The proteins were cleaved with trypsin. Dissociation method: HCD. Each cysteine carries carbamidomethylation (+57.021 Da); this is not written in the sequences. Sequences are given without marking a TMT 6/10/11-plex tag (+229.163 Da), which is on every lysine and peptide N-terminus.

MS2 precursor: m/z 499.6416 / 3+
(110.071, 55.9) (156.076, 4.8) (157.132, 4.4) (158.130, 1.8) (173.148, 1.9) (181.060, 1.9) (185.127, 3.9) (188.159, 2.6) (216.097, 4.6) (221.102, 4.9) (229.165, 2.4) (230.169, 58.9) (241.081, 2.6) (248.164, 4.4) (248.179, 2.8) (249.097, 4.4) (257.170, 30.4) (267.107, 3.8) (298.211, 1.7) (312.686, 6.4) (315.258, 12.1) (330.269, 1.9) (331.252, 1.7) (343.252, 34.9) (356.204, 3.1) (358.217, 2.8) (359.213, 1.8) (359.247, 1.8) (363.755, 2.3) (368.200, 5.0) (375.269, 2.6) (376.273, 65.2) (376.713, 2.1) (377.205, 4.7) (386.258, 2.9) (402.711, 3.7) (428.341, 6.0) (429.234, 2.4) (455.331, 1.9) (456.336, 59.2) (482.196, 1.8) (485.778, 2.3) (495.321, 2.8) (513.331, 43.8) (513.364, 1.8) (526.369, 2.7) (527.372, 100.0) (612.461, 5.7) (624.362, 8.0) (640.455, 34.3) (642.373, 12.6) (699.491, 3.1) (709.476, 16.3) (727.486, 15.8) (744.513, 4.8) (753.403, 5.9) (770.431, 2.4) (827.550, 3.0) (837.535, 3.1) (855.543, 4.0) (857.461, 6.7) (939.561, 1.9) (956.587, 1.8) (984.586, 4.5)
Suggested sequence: LLALSQEHK, 99%
Modified residues: only the fixed ones
Error: -6.6 ppm
Bonds covered: 8 of 8
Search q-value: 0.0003
Peak labels:
immonium H: 110.071
internal-LA-CO: 157.132
internal-LA: 185.127
internal-SQ: 216.097
cleaved tag: 230.169
internal-EH-H2O: 249.097
y(2)^2: 257.170
internal-EH: 267.107
internal-LAL: 298.211
y(3)-H2O^2: 312.686
a(1): 315.258
b(1): 343.252
y(1)-NH3: 359.247
y(1): 376.273
y(4)-H2O^2: 376.713
y(4)-NH3^2: 377.205
a(2): 428.341
y(5)^2: 429.234
b(2): 456.336
internal-SQEH: 482.196
y(6)^2: 485.778
y(2)-H2O: 495.321
y(2): 513.331
b(3): 527.372
a(4): 612.461
y(3)-H2O: 624.362
b(4): 640.455
y(3): 642.373
a(5): 699.491
b(5)-H2O: 709.476
b(5): 727.486
y(4)-NH3: 753.403
y(4): 770.431
a(6): 827.550
b(6)-H2O: 837.535
b(6): 855.543
y(5): 857.461
a(7): 956.587
b(7): 984.586